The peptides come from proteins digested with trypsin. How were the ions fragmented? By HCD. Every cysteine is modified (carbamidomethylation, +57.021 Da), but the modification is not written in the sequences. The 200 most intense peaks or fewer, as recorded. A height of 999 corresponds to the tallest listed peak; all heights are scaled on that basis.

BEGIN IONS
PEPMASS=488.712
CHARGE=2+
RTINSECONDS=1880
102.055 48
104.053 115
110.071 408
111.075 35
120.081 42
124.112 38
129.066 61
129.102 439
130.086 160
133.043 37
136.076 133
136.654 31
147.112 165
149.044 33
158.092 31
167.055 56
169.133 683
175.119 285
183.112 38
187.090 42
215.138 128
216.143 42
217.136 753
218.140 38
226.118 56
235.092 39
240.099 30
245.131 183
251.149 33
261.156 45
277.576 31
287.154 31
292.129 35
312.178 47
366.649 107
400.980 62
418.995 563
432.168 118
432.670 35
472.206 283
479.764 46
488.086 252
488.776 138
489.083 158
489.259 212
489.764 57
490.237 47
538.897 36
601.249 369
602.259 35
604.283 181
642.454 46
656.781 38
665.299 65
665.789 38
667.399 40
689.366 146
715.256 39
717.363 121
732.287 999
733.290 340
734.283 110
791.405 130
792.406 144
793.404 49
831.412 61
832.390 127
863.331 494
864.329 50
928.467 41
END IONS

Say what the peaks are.
y1 = 175.119 | y2 = 312.178 | y3 = 472.206 | y4 = 601.249 | y5 = 732.287 | y5 2+ = 366.649 | y6 = 863.331 | y6 2+ = 432.168 | b2 = 245.131 | y1-NH3 = 158.092 | y5-NH3 = 715.256 | a2 = 217.136 | imm. E = 102.055 | imm. M = 104.053 | imm. H = 110.071 | imm. C(cam) = 133.043 | imm. H 13C = 111.075 | a2 13C = 218.140 | y6 2+ 13C = 432.670 | y5 13C = 733.290 | y6 13C = 864.329

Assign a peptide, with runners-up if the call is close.
IMMECHR, 99%

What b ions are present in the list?
b2.

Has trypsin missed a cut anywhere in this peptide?
It has none.

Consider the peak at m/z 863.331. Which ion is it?
m/z 863.331: y6, the last 6 residues (MMECHR), charge 1+.

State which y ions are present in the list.
y1, y2, y3, y4, y5 and y6.